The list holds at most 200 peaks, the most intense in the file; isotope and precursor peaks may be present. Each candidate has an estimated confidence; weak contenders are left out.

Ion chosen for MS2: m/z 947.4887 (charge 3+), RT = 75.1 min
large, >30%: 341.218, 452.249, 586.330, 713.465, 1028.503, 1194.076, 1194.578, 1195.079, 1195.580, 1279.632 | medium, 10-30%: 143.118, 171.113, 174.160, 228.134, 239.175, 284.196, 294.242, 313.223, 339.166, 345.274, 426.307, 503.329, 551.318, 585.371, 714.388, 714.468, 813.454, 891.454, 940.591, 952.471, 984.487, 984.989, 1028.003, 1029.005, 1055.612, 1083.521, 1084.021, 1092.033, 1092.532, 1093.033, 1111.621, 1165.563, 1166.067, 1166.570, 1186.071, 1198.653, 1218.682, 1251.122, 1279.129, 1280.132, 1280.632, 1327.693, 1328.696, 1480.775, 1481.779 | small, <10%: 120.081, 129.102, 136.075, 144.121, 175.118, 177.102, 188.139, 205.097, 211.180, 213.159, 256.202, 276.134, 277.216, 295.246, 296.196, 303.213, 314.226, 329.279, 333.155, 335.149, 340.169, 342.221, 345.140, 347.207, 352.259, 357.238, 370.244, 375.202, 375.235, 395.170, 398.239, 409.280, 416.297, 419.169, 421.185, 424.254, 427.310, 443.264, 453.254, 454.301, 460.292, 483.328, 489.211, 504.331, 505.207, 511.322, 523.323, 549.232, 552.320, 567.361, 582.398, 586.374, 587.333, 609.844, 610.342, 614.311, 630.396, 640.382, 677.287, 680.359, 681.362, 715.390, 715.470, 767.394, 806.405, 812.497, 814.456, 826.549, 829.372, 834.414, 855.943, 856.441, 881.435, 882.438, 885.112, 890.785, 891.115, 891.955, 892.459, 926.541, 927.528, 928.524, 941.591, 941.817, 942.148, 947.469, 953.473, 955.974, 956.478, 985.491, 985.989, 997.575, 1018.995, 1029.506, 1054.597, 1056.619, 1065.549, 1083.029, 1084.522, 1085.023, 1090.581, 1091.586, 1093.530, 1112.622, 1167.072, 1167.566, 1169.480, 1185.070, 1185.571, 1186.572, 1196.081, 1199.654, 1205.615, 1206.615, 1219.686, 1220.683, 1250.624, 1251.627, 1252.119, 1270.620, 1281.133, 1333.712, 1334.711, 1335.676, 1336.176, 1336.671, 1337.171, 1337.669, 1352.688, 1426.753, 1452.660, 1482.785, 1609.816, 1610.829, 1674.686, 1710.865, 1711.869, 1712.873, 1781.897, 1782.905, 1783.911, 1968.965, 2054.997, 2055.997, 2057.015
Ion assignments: -
Proposed sequence: not identified
Precursor neutral mass: 2839.444 Da

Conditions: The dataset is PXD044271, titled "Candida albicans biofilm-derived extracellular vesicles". Source organism: Candida albicans. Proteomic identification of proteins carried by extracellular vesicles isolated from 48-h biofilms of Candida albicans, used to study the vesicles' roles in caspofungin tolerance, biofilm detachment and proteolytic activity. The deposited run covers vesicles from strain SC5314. Conditions of this sample: strain: SC5314; material: biofilm-derived extracellular vesicles; medium: RPMI 1640 with HEPES; time: 48 h biofilm growth. Protease: trypsin. Acquisition instrument: Q Exactive HF.